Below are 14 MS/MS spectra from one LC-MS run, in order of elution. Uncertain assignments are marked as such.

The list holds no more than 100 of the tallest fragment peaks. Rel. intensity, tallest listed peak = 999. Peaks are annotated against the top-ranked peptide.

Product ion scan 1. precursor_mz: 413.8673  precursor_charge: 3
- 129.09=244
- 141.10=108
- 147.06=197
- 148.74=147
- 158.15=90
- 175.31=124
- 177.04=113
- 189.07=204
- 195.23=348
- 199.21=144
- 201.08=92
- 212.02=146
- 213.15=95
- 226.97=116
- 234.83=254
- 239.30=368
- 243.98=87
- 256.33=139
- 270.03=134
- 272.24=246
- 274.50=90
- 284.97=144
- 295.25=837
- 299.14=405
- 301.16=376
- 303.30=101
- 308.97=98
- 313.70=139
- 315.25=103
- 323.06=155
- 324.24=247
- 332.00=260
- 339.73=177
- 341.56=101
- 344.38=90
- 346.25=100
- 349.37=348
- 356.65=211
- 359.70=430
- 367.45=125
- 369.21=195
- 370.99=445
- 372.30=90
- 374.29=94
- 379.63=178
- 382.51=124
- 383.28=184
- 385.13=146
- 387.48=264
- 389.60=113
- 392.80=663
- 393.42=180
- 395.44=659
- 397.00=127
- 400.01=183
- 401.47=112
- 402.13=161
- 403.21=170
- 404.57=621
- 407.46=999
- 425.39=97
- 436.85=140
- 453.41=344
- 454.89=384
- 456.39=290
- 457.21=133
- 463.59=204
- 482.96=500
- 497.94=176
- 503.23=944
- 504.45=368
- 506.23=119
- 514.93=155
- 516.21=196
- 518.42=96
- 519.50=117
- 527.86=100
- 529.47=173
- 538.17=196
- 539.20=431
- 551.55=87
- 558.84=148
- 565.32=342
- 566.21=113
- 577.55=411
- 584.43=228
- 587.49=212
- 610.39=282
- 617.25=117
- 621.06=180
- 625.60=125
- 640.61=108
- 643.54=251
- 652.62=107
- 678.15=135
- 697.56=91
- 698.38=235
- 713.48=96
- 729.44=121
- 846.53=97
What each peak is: nothing assigned
Best hit: unassigned

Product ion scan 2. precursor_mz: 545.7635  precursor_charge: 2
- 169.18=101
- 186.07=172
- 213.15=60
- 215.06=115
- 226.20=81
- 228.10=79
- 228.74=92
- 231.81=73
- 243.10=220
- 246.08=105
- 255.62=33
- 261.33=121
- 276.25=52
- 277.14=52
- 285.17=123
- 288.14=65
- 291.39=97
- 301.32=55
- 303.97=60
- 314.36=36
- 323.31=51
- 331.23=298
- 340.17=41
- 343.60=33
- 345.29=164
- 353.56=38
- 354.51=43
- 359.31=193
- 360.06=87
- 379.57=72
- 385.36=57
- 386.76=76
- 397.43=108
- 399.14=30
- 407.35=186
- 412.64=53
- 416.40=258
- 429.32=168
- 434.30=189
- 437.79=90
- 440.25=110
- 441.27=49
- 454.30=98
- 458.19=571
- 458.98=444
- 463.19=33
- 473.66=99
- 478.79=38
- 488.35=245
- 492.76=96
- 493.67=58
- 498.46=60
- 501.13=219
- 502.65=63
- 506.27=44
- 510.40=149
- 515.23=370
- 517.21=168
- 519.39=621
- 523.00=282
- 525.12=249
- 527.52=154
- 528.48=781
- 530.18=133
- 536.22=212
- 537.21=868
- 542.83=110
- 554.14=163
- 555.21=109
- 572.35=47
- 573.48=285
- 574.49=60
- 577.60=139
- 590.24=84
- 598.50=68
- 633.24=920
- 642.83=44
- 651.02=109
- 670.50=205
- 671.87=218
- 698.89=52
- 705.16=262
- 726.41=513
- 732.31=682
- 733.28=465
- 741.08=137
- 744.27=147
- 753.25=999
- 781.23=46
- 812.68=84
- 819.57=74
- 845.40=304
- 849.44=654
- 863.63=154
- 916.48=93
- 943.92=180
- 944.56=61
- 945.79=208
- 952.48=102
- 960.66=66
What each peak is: nothing assigned
Best hit: not identified

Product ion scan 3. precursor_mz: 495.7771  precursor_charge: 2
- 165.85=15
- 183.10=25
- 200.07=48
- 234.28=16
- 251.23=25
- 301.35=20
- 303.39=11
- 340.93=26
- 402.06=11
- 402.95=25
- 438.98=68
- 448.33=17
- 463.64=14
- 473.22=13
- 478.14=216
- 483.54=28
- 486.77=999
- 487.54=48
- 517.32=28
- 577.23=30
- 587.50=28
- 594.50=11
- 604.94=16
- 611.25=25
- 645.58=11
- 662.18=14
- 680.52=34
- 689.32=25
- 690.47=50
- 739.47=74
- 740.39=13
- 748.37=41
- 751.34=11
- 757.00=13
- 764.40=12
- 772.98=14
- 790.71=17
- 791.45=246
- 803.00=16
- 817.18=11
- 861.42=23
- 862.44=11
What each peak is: 577.23 is y5, 690.47 is y6, 791.45 is y7, 200.07 is b2, 183.10 is b2-NH3, 739.47 is b7-H2O, 486.77 is p-H2O++
Best hit: AQTLETLSK (leaning)

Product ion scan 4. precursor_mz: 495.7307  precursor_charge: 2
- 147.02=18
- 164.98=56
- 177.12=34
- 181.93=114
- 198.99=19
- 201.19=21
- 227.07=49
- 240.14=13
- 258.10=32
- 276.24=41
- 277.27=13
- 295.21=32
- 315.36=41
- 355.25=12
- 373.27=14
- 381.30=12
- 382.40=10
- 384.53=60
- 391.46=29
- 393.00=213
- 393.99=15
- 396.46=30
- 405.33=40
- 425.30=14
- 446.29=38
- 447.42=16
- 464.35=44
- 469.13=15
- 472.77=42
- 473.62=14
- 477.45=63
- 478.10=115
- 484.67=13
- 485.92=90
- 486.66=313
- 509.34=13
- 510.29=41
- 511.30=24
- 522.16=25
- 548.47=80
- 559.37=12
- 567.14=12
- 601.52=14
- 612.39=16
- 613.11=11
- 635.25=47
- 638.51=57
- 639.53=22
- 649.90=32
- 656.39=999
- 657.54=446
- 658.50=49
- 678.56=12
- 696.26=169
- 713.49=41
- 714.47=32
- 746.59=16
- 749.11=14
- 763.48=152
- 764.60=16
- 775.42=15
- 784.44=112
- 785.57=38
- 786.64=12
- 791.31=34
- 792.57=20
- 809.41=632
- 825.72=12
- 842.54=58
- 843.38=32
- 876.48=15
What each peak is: nothing assigned
Best hit: unknown

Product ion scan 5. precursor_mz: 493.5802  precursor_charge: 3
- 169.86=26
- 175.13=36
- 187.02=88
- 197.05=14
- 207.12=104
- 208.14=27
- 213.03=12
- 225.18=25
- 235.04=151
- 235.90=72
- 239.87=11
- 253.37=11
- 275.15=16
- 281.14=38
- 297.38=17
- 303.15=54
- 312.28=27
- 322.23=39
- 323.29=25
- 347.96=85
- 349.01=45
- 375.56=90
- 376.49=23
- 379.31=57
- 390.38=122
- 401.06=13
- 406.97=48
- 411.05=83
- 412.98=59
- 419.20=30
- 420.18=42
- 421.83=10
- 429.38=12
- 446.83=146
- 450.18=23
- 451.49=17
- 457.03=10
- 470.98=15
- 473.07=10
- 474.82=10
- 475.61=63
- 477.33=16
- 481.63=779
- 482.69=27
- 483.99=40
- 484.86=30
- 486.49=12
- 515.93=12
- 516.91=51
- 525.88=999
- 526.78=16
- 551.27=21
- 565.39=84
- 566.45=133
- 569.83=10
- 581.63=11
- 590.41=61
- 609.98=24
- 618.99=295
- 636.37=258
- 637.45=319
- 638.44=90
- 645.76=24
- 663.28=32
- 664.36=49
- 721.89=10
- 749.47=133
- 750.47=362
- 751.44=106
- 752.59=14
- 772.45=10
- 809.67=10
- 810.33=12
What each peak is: 175.13 is y1, 322.23 is y2, 390.38 is y6++, 446.83 is y7++, 525.88 is y9++, 590.41 is y10++, 618.99 is y11++, 379.31 is b8++, 225.18 is b2-H2O, 411.05 is b4-H2O
Best hit: ELGEGTLGEDRFR (confident)
Modified residues: none
Cleavages seen: 8 of 12
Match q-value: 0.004
Residues the ladder does not order: E1-L2, G5-T6, E9-R11

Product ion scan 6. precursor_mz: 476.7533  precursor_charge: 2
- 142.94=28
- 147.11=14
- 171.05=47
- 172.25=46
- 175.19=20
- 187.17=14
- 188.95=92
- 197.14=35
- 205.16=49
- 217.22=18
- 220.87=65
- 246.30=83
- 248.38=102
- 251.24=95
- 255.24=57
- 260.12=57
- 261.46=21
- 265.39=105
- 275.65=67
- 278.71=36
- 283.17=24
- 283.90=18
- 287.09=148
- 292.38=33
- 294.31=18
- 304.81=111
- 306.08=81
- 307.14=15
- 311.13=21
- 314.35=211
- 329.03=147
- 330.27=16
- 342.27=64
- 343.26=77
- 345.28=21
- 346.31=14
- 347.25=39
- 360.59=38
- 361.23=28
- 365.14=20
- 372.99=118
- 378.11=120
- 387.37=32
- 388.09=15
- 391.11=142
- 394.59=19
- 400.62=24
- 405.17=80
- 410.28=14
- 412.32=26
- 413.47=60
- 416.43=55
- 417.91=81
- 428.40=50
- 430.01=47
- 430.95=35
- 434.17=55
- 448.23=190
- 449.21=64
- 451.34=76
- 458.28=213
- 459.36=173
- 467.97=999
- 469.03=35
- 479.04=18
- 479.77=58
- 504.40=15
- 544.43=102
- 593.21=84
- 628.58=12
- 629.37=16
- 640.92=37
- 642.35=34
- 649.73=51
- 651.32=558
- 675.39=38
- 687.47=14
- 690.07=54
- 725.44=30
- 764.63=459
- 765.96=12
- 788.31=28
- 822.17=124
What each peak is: 260.12 is y2, 651.32 is y5, 764.63 is y6, 188.95 is b2, 171.05 is b2-H2O, 675.39 is b6-H2O, 788.31 is b7-H2O, 467.97 is p-H2O++
Best hit: STIFDEIK (tentative)

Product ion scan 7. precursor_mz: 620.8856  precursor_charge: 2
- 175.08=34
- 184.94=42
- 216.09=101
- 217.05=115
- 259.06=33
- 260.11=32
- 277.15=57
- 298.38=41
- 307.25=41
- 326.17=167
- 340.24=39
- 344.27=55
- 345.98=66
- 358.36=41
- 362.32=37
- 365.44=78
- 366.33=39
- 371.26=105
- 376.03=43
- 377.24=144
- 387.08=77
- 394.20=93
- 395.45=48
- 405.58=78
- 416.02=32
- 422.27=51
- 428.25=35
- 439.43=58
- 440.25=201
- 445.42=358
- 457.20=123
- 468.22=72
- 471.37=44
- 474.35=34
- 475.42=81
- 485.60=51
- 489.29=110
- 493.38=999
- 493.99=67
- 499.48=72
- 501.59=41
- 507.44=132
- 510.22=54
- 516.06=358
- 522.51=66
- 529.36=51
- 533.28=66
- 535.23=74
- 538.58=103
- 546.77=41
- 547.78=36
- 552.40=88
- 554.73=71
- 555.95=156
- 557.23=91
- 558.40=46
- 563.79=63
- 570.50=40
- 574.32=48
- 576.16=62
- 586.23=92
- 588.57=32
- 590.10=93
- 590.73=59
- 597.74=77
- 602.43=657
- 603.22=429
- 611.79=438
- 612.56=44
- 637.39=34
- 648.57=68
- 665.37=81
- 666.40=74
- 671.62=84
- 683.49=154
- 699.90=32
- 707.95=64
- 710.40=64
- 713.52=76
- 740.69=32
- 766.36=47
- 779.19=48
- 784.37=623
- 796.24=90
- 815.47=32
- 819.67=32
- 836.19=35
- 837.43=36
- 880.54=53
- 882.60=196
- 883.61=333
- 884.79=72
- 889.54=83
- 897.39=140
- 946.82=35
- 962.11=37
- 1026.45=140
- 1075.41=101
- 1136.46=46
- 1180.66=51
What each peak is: 445.42 is y4, 671.62 is y6, 784.37 is y7, 897.39 is y8, 344.27 is b4, 457.20 is b5, 683.49 is b7, 796.24 is b8, 371.26 is y3-NH3, 428.25 is y4-NH3, 880.54 is y8-NH3, 326.17 is b4-H2O, 440.25 is b5-NH3, 552.40 is b6-H2O, 665.37 is b7-H2O, 611.79 is p-H2O++
Best hit: ATGNIIILGQLK (fairly confident)
Modified residues: none
Cleavages seen: 5 of 11
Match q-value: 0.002
Residues the ladder does not order: A1-N4, G9-K12

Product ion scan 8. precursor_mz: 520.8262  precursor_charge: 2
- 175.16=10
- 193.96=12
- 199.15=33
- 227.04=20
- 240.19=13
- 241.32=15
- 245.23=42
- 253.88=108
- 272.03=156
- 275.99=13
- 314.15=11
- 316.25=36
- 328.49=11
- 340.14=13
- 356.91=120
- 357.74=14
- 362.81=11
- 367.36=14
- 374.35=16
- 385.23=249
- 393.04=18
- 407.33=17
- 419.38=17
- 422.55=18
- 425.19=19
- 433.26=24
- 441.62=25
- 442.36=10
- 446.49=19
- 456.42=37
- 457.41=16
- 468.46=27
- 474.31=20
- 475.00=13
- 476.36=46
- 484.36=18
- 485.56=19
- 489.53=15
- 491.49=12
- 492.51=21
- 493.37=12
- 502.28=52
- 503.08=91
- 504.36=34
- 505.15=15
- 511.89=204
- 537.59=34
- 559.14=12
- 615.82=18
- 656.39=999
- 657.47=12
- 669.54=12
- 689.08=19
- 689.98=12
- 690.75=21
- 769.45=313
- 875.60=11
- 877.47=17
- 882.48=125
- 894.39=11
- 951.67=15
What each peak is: 656.39 is y6, 769.45 is y7, 882.48 is y8, 441.62 is y8++, 272.03 is b3, 385.23 is b4, 316.25 is y3-NH3, 476.36 is y9-H2O++, 511.89 is p-H2O++, 657.47 is y6 13C
Best hit: ASIIPILGEK (fairly confident)
Modified residues: none
Cleavages seen: 3 of 9
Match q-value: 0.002
Residues the ladder does not order: A1-S2, P5-K10

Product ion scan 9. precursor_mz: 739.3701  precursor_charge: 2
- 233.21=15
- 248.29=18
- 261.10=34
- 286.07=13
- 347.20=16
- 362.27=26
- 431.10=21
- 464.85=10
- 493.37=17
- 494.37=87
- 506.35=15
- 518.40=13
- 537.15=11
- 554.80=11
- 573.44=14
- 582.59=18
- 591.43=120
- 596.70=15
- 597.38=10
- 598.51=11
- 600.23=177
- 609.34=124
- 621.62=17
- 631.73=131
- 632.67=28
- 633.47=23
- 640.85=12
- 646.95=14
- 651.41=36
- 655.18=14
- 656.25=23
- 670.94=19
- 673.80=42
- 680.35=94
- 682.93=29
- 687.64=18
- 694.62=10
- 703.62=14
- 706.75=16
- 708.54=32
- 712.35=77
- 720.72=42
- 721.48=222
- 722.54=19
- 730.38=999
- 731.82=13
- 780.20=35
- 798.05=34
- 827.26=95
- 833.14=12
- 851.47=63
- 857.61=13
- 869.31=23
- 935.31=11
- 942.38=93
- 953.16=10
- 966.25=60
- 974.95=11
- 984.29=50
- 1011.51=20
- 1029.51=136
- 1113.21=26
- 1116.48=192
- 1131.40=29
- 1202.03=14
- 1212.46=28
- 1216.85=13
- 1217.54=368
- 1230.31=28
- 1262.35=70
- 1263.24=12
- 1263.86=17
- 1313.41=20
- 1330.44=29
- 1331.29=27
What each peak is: nothing assigned
Best hit: unassigned

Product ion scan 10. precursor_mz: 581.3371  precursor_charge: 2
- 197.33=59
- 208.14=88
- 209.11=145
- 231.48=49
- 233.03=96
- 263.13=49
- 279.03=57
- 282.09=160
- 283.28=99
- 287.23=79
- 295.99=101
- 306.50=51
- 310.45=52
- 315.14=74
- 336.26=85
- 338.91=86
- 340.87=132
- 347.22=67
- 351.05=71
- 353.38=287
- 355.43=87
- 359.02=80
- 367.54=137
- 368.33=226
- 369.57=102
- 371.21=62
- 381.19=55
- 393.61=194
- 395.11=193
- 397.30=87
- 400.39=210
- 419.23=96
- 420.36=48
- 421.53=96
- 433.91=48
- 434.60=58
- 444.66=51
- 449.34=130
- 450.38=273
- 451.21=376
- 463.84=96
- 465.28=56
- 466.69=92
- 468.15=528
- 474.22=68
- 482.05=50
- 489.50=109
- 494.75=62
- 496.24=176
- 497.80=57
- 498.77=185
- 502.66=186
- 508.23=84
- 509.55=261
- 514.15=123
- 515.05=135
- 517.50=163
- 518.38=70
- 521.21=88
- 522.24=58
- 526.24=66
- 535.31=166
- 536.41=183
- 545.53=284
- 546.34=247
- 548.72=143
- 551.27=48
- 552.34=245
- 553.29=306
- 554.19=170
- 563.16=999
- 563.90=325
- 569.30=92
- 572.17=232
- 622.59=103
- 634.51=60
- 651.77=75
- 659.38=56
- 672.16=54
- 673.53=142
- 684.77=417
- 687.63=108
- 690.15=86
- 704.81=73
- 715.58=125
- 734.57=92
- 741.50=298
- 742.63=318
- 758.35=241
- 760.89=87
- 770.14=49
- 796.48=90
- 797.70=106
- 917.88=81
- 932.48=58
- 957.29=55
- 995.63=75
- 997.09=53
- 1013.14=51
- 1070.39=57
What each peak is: nothing assigned
Best hit: unknown

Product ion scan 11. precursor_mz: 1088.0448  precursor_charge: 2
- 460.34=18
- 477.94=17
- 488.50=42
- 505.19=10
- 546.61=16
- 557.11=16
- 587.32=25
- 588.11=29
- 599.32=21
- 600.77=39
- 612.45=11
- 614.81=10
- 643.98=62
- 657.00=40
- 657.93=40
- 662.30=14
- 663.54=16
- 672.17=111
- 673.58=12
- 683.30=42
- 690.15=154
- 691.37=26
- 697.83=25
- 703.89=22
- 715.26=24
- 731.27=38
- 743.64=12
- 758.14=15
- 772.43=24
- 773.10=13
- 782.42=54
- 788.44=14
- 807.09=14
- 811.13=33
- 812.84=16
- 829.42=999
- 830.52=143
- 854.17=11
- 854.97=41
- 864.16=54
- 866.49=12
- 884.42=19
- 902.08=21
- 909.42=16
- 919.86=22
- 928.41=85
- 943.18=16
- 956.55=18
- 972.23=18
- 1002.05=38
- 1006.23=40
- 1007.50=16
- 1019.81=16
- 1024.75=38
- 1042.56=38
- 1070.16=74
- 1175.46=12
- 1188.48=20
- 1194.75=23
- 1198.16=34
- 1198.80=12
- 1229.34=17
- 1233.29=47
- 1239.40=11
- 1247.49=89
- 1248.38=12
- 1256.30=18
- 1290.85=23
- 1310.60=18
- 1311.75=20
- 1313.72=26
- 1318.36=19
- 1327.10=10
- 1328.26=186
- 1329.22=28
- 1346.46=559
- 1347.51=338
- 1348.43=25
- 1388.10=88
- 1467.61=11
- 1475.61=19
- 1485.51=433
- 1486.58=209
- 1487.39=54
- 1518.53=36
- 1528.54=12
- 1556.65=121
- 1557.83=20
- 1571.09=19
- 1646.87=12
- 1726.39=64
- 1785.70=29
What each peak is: 829.42 is y7, 928.41 is y8, 1485.51 is y13, 1556.65 is y14, 1002.05 is y18++, 690.15 is b7, 1247.49 is b12, 1346.46 is b13, 1785.70 is b17, 715.26 is y6-NH3, 811.13 is y7-H2O, 672.17 is b7-H2O, 830.52 is y7 13C, 1248.38 is b12 13C, 1347.51 is b13 13C, 1486.58 is y13 13C, 1557.83 is y14 13C
Best hit: DGYIGLAPMTDLVPQDVQDK (fairly confident)
Modified residues: none
Cleavages seen: 6 of 19
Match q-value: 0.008
Residues the ladder does not order: D1-G2, Y3-L6, P8-L12, P14-V17, Q18-K20

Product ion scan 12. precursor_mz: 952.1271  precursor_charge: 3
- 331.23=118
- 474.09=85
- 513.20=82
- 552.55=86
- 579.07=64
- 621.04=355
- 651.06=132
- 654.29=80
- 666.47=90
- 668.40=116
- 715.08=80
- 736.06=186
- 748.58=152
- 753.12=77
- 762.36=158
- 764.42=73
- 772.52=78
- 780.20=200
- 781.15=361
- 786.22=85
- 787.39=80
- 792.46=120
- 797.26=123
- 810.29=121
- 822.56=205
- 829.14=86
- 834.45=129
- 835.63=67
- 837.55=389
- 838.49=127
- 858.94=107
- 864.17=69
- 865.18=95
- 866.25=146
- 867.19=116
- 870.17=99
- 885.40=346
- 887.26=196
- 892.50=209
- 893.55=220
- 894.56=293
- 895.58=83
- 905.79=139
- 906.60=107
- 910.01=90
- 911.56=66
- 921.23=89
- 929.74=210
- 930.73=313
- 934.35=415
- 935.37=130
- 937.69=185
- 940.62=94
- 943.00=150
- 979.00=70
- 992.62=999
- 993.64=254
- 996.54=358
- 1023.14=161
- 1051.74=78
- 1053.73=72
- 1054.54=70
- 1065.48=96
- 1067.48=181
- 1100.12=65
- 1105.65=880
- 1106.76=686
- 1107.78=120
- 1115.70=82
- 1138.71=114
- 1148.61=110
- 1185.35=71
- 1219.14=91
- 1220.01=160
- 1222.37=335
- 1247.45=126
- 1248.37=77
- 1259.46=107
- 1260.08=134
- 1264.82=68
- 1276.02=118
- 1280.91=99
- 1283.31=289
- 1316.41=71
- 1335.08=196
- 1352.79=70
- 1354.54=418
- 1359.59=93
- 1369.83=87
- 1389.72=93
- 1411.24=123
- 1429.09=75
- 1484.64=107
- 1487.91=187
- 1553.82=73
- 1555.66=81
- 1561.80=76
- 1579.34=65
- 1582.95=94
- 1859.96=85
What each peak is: 810.29 is y7, 996.54 is y8, 1067.48 is y9, 1138.71 is y10, 1259.46 is b13, 858.94 is b18++, 894.56 is b19++, 1023.14 is b21++, 1222.37 is b25++, 1354.54 is b27++, 792.46 is y7-H2O, 885.40 is b19-H2O++, 921.23 is b20-H2O++
Best hit: ASLADGQTMAEALVAGETAAWNGVEYTK (fairly confident)
Modified residues: none
Cleavages seen: 7 of 27
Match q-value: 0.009
Residues the ladder does not order: A1-L13, V14-T18, N22-E25, Y26-T27

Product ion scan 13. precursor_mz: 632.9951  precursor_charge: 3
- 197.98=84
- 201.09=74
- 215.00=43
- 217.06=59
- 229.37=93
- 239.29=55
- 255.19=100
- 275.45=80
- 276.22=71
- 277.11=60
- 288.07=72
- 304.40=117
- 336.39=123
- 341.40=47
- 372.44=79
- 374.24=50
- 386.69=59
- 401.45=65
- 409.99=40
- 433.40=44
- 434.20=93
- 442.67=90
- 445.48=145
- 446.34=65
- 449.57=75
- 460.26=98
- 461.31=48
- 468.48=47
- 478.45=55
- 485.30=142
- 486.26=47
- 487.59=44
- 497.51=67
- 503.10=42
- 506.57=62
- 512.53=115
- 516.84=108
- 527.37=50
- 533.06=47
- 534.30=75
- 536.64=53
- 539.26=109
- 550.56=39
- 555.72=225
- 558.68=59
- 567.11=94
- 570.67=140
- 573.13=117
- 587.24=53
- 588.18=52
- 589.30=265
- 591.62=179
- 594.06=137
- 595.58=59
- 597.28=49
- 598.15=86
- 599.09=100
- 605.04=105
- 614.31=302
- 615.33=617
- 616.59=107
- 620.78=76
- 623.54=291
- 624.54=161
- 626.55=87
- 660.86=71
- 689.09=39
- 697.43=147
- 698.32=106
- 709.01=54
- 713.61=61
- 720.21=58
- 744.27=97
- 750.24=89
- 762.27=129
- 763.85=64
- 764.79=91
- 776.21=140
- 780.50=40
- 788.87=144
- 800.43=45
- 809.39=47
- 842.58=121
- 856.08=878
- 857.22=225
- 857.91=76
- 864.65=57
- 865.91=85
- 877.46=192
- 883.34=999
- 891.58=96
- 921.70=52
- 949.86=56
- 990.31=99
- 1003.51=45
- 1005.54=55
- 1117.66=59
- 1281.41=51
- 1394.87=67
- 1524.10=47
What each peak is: 374.24 is y3, 616.59 is y5, 877.46 is b8, 990.31 is b9, 539.26 is b10++, 1394.87 is b13, 762.27 is b14++, 883.34 is b16++, 485.30 is y4-H2O, 445.48 is y8-H2O++
Best hit: TAEM(+15.99)VDTIISGFIENKI (tentative)

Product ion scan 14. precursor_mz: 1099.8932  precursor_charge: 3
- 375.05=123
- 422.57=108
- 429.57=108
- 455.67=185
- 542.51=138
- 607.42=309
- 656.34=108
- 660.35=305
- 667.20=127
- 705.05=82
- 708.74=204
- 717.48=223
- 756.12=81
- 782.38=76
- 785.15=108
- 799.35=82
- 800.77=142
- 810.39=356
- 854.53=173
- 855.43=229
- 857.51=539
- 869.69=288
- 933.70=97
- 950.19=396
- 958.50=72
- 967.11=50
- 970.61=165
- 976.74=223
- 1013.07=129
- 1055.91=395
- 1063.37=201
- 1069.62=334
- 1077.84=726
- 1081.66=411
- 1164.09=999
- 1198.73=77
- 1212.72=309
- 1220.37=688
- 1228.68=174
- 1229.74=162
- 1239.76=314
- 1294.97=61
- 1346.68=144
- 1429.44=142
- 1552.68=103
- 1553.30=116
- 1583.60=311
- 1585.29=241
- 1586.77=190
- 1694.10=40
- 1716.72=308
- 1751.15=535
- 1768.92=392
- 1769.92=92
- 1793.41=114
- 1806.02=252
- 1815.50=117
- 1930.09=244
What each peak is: nothing assigned
Best hit: no reliable match

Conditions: The study covers Acetobacterium wieringae and Anaerotignum neopropionicum DSM 3847. Experimental condition: strain: Acetobacterium wieringae strain JM + Anaerotignum neopropionicum DSM 3847; material: cell pellet; treatment: carbon monoxide with 20 mM acetate; medium: basal medium with 1 mM formate, 0.1 g/L yeast extract, 20 mM acetate, CO/N2/CO2 (50:30:20) headspace; time: day 15; extract: SDS lysate, in-gel trypsin digest; fraction: gel slice 3. Proteins were proteolysed with trypsin. Peptides were fragmented with CID and the spectra were recorded on LTQ Orbitrap. The fragment scans are low resolution (about ±0.5 m/z).